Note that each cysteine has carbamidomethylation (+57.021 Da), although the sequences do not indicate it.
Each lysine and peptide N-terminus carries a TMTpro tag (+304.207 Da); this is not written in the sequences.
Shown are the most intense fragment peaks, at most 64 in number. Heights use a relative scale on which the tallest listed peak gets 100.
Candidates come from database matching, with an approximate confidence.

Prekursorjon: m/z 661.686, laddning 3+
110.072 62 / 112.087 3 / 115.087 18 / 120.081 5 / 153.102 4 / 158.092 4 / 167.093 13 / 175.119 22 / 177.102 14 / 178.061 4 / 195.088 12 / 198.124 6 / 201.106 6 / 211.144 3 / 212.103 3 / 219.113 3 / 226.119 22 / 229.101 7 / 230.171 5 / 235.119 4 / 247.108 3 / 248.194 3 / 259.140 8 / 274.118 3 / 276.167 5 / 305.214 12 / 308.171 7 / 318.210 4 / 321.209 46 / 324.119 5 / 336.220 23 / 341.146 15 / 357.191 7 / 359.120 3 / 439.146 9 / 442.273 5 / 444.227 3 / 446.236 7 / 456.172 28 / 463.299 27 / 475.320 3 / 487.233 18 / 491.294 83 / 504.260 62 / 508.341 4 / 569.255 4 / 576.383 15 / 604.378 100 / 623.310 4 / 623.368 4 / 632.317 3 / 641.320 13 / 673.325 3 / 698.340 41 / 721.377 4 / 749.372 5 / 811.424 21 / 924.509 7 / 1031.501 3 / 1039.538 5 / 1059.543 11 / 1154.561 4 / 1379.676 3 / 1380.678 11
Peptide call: WLPQN[+0.9840]DLLGHPMTR 0.98
PTMs: deamidation on N5 | Calculated monoisotopic mass: 1982.0369 Da | Matched intensity: 76% | Bonds covered: 11 of 13 | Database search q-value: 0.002 | Precursor neutral mass: 1982.036 Da | Order not fixed by the main ion series: P3-Q4, P11-M12
Fragment annotation:
110.072: Imm-H
112.087: Imm-R-NH3
158.092: y1-NH3
167.093: int GH-CO
175.119: y1
195.088: int GH
198.124: int PQ-CO
201.106: int PM-CO
211.144: int LP
226.119: int PQ
229.101: int PM
235.119: int HP
259.140: y2-NH3
276.167: y2
305.214: cleaved tag
308.171: int LGH
341.146: int PQN[+0.9840]
359.120: int QN[+0.9840]D
456.172: int PQN[+0.9840]D
463.299: a1
487.233: y4-NH3
491.294: b1
504.260: y4
569.255: int PQN[+0.9840]DL
576.383: a2
604.378: b2
623.310: y5-H2O
641.320: y5
698.340: y6
811.424: y7
924.509: y8
1039.538: y9
1059.543: b6
1154.561: y10
1379.676: y12

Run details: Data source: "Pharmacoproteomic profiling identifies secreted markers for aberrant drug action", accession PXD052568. Sample organism: Homo sapiens. Conditions of this sample: strain: HepaRG. Proteins were subjected to digestion with trypsin.